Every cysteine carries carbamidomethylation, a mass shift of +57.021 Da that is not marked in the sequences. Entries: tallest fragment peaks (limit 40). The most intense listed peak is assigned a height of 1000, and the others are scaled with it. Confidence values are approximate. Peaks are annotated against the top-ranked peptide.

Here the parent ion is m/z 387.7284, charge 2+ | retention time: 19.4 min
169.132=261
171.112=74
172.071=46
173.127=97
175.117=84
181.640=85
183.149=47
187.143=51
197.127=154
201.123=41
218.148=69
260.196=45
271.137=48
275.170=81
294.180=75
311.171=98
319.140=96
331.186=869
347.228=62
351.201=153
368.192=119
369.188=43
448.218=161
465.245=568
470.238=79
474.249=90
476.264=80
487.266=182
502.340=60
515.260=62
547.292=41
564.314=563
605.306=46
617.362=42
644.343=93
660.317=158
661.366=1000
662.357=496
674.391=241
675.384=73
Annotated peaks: 294.18: y(2) +FK, 351.20: y(3) +G, 465.25: y(4) +N, 564.31: y(5) +V, 661.37: y(6) +P, 331.19: y(6)++, 448.22: y(4)-NH3, 547.29: y(5)-NH3, 644.34: y(6)-NH3, 183.15: a(2), 169.13: PV-CO internal, 172.07: NG internal, 197.13: PV internal, 271.14: VNG internal, 311.17: PVN internal, 319.14: NGF internal, 368.19: PVNG internal, 515.26: PVNGF internal
Putative IDs:
  IPVNGFK - very high, 99%
Molecular formula: C37H59N9O9 | Calculated mass: 773.4436 Da | Cleavages seen: 5 of 6 | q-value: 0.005 | From protein: E3 ubiquitin-protein ligase RSP5 (RSP5, P39940) | Stretches of unproven order: F6-K7

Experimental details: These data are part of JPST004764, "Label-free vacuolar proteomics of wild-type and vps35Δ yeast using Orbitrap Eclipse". Sample origin: Saccharomyces cerevisiae. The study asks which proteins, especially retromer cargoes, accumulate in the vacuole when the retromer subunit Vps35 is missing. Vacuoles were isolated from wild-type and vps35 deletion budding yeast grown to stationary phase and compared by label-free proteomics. Conditions of this sample: strain: BY4741; material: isolated vacuoles; genotype: vps35 deletion; time: stationary phase. Enzymatic digestion was performed using trypsin. Acquired on Orbitrap Eclipse with HCD.